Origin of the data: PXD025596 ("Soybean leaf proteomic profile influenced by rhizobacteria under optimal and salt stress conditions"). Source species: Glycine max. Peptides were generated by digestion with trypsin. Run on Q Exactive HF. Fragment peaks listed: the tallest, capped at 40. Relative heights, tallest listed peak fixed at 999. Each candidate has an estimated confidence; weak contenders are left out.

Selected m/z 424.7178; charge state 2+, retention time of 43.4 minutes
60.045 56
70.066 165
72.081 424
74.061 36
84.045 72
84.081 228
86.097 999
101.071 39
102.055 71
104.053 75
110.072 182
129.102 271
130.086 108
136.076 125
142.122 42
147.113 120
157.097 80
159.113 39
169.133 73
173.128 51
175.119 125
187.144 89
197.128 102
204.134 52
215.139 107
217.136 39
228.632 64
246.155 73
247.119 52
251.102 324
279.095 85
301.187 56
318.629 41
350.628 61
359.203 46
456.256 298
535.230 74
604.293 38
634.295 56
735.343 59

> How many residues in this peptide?
Residue count: 7.

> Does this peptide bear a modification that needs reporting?
Yes; carbamidomethylation on C4.

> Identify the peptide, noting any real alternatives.
ITVC[+57.0215]EAR - very high

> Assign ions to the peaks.
imm V	72.081
imm T	74.061
imm E-H2O	84.045
imm L/I	86.097
imm E	102.055
y1	175.119
a2	187.144
b2-H2O	197.128
b2	215.139
y2	246.155
y4	535.230
y5	634.295
y6	735.343

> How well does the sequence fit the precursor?
The mass error is -1.3 ppm, as the calculated m/z is 424.7184.

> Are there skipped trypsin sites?
Zero.

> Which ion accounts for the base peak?
That peak, m/z 86.097, is imm L/I: the immonium ion of leucine or isoleucine.